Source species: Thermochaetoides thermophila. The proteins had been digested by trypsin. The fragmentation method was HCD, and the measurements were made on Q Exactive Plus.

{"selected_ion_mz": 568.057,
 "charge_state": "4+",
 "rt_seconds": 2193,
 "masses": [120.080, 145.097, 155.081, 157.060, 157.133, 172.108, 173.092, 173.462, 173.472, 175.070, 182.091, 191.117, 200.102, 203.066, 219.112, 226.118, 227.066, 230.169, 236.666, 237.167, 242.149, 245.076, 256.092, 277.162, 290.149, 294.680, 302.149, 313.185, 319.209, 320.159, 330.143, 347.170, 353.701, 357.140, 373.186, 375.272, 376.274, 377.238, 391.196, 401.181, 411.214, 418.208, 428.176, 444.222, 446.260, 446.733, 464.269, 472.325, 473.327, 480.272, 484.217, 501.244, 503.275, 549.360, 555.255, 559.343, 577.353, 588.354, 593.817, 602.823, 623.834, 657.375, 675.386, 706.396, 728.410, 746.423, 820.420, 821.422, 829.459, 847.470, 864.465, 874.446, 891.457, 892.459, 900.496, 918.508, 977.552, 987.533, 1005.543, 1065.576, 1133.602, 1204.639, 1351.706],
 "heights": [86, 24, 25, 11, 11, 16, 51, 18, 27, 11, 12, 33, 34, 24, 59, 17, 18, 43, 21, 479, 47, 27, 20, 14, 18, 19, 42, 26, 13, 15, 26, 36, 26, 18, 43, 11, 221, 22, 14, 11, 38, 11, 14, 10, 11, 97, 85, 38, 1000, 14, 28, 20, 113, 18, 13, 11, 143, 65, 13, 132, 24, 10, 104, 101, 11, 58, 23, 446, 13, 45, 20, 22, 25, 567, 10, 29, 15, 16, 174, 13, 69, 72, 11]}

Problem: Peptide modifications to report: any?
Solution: Yes, this peptide carries a TMT 6/10/11-plex tag on the N-terminus and a TMT 6/10/11-plex tag on K17.

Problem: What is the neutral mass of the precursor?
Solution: The neutral mass is 2268.199 Da, from (m/z − 1.00728) × 4.

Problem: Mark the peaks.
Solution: 376.274 (y1), 473.327 (y2), 237.167 (y2^2), 588.354 (y3), 294.680 (y3^2), 675.386 (y4), 746.423 (y5), 847.470 (y6), 918.508 (y7), 1065.576 (y8), 377.238 (b1), 464.269 (b2), 577.353 (b3), 706.396 (b4), 821.422 (b5), 892.459 (b6), 1005.543 (b7), 1133.602 (b8), 1204.639 (b9), 1351.706 (b10), 657.375 (y4-H2O), 728.410 (y5-H2O), 829.459 (y6-H2O), 900.496 (y7-H2O), 623.834 (y10-H2O^2), 446.260 (b2-H2O), 559.343 (b3-H2O), 874.446 (b6-H2O), 987.533 (b7-H2O), 549.360 (a3), 864.465 (a6), 977.552 (a7), 145.097 (int(AT-CO)), 155.081 (int(AT-H2O)), 172.108 (int(QA-CO)), 173.092 (int(AT)), 175.070 (int(SD-CO)), 191.117 (int(AF-CO)), 200.102 (int(QA)), 203.066 (int(SD)), 219.112 (int(AF)), 227.066 (int(ED-H2O)), 242.149 (int(LQ)), 245.076 (int(ED)), 290.149 (int(AFA)), 302.149 (int(FAT-H2O)), 313.185 (int(ALQ)), 320.159 (int(FAT)), 347.170 (int(QAF)), 391.196 (int(AFAT)), 418.208 (int(QAFA)), 120.080 (imm(F)), 230.169 (whole tag)

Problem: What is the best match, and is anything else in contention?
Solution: (+229.16)-FSLEDALQAFATASDPK(+229.16)
Posterior probability: 99%
Other candidates: none close

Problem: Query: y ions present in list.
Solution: y1, y2, y3, y4, y5, y6, y7 and y8.

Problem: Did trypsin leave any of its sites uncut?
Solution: No site was missed.